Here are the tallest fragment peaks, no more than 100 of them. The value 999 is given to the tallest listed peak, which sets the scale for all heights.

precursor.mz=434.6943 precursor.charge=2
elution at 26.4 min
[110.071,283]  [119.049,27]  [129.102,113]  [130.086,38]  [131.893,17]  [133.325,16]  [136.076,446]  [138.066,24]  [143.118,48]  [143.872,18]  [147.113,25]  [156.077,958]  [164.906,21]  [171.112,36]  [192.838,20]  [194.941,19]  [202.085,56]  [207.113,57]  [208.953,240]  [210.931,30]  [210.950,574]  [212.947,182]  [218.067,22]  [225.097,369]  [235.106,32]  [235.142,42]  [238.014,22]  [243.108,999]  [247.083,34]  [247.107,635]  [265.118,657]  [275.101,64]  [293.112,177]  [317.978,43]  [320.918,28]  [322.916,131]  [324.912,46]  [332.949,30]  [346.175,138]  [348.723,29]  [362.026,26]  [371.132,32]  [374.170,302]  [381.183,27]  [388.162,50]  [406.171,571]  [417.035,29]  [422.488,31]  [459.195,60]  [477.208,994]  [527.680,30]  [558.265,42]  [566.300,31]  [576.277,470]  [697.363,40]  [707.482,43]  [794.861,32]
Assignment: EYVAYSH (high, 99%)
Modifications: none
Formula: C40H53N9O13
Precursor error: -2.6 ppm
Share of listed intensity explained: 69%
Backbone bonds with an ion: 5 of 6
Neutral mass: 867.374 Da
Ion assignments: {"110.071": "immonium H", "136.076": "immonium Y", "138.066": "y(1)-H2O", "143.118": "internal VA-CO", "156.077": "y(1)", "171.112": "internal VA", "207.113": "internal AY-CO", "225.097": "y(2)-H2O", "235.106": "internal AY", "243.108": "y(2)", "265.118": "a(2)", "275.101": "b(2)-H2O", "293.112": "b(2)", "374.170": "b(3)-H2O", "388.162": "y(3)-H2O", "406.171": "y(3)", "459.195": "y(4)-H2O", "477.208": "y(4)", "558.265": "y(5)-H2O", "576.277": "y(5)"}

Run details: organism=Homo sapiens. Fragmentation technique: HCD.